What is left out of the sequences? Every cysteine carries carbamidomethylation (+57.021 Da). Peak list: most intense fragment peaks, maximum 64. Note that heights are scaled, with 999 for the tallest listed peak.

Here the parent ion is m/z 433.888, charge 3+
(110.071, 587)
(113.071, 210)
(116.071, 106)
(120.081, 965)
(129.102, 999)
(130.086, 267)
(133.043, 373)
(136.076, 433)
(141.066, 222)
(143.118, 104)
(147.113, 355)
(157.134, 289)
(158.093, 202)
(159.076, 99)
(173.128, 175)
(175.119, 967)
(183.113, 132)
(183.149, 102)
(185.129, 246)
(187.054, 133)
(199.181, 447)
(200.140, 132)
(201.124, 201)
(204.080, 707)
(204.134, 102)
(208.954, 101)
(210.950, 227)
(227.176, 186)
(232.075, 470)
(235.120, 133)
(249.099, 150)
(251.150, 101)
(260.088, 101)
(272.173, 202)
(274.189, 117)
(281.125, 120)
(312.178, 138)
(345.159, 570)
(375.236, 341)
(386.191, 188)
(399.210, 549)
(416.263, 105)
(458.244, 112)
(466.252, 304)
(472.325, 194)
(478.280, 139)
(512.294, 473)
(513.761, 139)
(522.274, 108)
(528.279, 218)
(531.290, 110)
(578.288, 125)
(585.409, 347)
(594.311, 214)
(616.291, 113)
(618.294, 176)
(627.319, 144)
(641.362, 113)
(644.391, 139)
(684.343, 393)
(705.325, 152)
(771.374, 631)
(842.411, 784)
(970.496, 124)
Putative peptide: CALIASGDLSHR
ID confidence: about even
Competing matches: CALLASGDLSHR (about even)
I/L variants: identical fragment masses.
Measured neutral mass: 1298.642 Da
Assignments (best match): 175.119 y1; 842.411 y8; 204.080 a2; 771.374 y7; 110.071 immonium H; 345.159 b3; 399.210 y3; 512.294 y4; 232.075 b2; 199.181 int(LI-CO); 684.343 y6; 133.043 a1; 157.134 int(AL-CO); 185.129 int(AL); 141.066 int(AS-H2O); 158.093 y1-NH3; 201.124 int(LS); 386.191 y7^2+; 227.176 int(LI); 173.128 int(LS-CO); 627.319 y5; 312.178 y2; 183.113 int(LS-H2O); 458.244 b4; 260.088 int(SGD); 159.076 int(AS)

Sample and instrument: Sample: Dehalobacter restrictus. The enzyme used for digestion was trypsin. Run on Orbitrap Exploris 480, fragmented with HCD.